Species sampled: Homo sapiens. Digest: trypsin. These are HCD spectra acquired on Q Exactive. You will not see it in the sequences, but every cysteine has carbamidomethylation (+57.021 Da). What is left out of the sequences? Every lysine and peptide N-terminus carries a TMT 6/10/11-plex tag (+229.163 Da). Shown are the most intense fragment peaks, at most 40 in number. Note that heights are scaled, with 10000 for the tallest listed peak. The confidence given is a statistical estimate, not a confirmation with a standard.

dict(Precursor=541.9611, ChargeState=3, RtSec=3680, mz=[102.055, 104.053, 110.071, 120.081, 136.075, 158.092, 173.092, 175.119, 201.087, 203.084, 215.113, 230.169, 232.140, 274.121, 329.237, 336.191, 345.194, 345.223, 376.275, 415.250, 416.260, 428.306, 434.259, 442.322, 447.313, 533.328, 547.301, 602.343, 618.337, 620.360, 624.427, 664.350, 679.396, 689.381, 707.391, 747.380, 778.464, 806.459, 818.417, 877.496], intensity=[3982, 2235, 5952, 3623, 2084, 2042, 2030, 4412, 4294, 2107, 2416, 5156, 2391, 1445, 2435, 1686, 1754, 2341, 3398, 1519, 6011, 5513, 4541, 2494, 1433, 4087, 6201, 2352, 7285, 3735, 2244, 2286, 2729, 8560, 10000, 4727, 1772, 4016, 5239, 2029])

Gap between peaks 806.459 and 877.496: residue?
They sit 71.037 apart, and that matches alanine (A) (residue mass 71.037).

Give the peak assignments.
175.12 is y1 +R, 232.14 is y2 +G, 345.22 is y3 +L, 416.26 is y4 +A, 547.30 is y5 +M, 618.34 is y6 +A, 747.38 is y7 +E, 818.42 is y8 +A, 434.26 is b2 +FG, 533.33 is b3 +V, 620.36 is b4 +S, 707.39 is b5 +S, 806.46 is b6 +V, 877.50 is b7 +A, 158.09 is y1-17, 215.11 is y2-17, 602.34 is b4-18, 689.38 is b5-18, 679.40 is a5, 778.46 is a6, 173.09 is int AE-28, 201.09 is int AE, 203.08 is int AM, 274.12 is int AMA, 102.06 is imm(E), 104.05 is imm(M), 120.08 is imm(F), 230.17 is intact tag

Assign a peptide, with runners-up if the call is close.
1) FGVSSVAEAMALGR (confident)

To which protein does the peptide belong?
DNA polymerase delta catalytic subunit (POLD1, P28340), residues 763 to 776.

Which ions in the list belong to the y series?
y1, y2, y3, y4, y5, y6, y7 and y8.

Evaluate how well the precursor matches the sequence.
Error in ppm: -2.4 (calculated m/z 541.9624).